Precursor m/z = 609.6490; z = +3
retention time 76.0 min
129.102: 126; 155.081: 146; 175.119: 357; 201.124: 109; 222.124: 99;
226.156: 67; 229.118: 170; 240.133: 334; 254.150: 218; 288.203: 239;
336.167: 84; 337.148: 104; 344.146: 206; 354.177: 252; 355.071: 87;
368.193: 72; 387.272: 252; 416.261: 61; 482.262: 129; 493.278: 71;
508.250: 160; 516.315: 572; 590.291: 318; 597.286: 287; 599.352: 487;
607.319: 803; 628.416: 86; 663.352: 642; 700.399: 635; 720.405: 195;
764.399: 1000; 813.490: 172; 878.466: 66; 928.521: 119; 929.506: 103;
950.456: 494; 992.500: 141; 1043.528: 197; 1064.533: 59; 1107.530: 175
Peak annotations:
175.119	y1 +R
288.203	y2 +L
387.272	y3 +V
516.315	y4 +E
663.352	y5 +M[Oxidation]
764.399	y6 +T
992.500	y8 +DL
1107.530	y9 +D
240.133	b2 +[Gln->pyro-Glu]-QK
354.177	b3 +N
508.250	b5 +PG
607.319	b6 +V
720.405	b7 +L
950.456	b9 +DD
599.352	y5-CH4SO
700.399	y6-CH4SO
222.124	b2-H2O
336.167	b3-H2O
337.148	b3-NH3
590.291	b6-NH3
155.081	int. PG
201.124	int. LD-CO
229.118	int. LD
254.150	int. PGV
344.146	int. LDD
368.193	int. NPGV
482.262	int. PGVLD
597.286	int. PGVLDD
Interpretation: [Gln->pyro-Glu]-QKNPGVLDDLTM[Oxidation]EVLR
Match probability: 99%
Calculated mass: 1825.9244 Da | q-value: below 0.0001 | From protein: Coatomer subunit beta (SMACR_07343, A0A8S8ZH61)

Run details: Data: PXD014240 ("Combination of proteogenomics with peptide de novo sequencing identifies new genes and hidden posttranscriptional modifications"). This one is from Sordaria macrospora. Conditions of this sample: strain: R19027 (wild type); genotype: wild type; genome: PRJNA391581; material: mycelium; time: 7 days; medium: BMM liquid medium; method: trypsin digestion, pH 8. The protease here was trypsin.